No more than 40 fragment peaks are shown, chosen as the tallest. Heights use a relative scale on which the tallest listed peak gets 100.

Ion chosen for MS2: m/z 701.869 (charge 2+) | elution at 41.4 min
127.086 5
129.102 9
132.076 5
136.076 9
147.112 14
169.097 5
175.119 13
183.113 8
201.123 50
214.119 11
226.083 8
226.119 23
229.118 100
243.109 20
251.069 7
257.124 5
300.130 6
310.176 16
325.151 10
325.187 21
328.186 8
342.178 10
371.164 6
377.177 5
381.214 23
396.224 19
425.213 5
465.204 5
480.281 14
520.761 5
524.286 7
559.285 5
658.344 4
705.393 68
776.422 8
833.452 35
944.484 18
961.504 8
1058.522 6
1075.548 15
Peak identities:
  147.112 y1 +K
  310.176 y2 +Y
  381.214 y3 +A
  480.281 y4 +V
  705.393 y6 +PQ
  776.422 y7 +A
  833.452 y8 +G
  961.504 y9 +Q
  1075.548 y10 +N
  229.118 b2 +VE
  328.186 b3 +V
  129.102 y1-H2O
  944.484 y9-NH3
  1058.522 y10-NH3
  201.123 a2
  169.097 int(AP)
  214.119 int(VN)
  226.119 int(PQ)
  243.109 int(NQ)
  257.124 int(QGA)
  300.130 int(NQG)
  325.187 int(PQV)
  342.178 int(VNQ)
  396.224 int(APQV)
  559.285 int(PQVAY)
  136.076 imm Y
Peptide call: VEVNQGAPQVAYK [99%]
PTMs: none
Elemental formula: C62H99N17O20
Monoisotopic mass: 1401.7252 Da
Intensity explained: 85%
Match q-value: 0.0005
Protein match: Elongation factor G (fusA, A0A918Q9Z0)
Residues: 475-487
Protein's organism: Echinicola pacifica
Observed mass: 1401.723 Da

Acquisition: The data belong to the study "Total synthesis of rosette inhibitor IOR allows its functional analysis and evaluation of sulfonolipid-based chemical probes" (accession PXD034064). The digesting enzyme was trypsin.